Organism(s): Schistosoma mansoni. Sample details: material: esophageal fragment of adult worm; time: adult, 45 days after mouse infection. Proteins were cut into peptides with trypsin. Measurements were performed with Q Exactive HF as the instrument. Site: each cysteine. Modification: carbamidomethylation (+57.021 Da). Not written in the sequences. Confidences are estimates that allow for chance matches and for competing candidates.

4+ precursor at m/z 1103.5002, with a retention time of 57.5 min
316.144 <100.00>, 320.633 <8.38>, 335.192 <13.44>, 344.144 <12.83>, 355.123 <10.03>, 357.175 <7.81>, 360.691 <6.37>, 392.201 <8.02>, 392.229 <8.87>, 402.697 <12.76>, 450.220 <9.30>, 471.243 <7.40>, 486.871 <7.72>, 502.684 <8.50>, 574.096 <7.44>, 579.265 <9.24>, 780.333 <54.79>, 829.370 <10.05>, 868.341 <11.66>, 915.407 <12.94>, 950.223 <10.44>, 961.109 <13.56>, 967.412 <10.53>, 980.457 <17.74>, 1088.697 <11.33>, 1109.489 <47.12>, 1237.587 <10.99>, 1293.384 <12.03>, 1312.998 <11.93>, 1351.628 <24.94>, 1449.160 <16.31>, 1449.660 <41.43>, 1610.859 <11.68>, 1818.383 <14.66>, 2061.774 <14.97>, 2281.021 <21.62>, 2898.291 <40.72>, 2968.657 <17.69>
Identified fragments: 335.192 (y3), 450.220 (y4), 579.265 (y5), 780.333 (y7), 980.457 (y9), 1109.489 (y10), 1237.587 (y11), 1351.628 (y12), 1449.160 (y26^2+), 316.144 (b3), 915.407 (b8), 344.144 (internal-DID), 357.175 (internal-IDQ), 471.243 (internal-ELLD), 1449.660 (y26^2+ isotope)
Ranking:
* SLDIDQNELLDEEPETDESEKSVTDEVNKESISNEDSTK (0.90)
PTMs: none
Elemental formula: C179H288N46O83
Monoisotopic mass: 4409.9729 Da
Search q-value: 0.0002
Precursor neutral mass: 4409.972 Da
Order taken from the database: S1-D3, I4-E8, L9-E13, P14-V27, S31-I32, S33-N34, S37-K39